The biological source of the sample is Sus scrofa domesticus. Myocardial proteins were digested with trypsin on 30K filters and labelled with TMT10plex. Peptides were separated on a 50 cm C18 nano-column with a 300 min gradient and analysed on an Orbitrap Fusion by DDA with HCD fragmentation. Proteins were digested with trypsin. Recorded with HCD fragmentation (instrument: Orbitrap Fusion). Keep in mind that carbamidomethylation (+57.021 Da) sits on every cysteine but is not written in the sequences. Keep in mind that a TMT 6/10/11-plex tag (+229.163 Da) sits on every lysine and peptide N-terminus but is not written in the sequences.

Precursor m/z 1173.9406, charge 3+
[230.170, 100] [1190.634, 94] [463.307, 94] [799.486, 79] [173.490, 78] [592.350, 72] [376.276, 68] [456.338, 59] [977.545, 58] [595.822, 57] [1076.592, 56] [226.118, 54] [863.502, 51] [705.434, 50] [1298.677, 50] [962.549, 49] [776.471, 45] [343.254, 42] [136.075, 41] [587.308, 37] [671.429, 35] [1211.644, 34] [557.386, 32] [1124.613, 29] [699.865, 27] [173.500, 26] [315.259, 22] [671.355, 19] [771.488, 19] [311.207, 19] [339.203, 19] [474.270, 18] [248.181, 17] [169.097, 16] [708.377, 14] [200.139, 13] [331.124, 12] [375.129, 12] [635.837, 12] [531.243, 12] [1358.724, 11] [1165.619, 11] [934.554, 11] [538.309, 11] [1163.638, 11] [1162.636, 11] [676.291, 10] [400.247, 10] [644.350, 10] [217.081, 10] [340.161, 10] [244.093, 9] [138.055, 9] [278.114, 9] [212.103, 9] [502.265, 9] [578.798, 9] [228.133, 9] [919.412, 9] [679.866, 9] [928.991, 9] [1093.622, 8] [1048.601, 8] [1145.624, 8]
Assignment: IITNQYNNPAGLYSSENISSFNSALESK (99%)
PTMs: only the fixed ones; Monoisotopic mass: 3518.7935 Da; Bond coverage: 19 of 27; Neutral mass: 3518.800 Da
Labelled peaks: 230.170 is tag ion, 1190.634 is b8, 463.307 is y2, 799.486 is b5, 592.350 is y3, 376.276 is y1, 456.338 is b2, 977.545 is y7, 1076.592 is b7, 226.118 is internal PAG, 863.502 is y6, 705.434 is y4, 1298.677 is y10, 962.549 is b6, 776.471 is y5, 343.254 is b1, 136.075 is imm Y, 671.429 is b4, 1211.644 is y9, 557.386 is b3, 1124.613 is y8, 315.259 is a1, 771.488 is a5, 339.203 is internal PAGL, 169.097 is internal PA, 200.139 is internal NI-CO, 331.124 is internal SEN, 1358.724 is b10, 934.554 is a6, 1163.638 is a8 M+1, 1162.636 is a8, 217.081 is internal SE, 340.161 is internal NPAG, 244.093 is internal EN, 278.114 is internal YN, 212.103 is internal NP, 502.265 is internal PAGLY, 228.133 is internal NI, 1048.601 is a7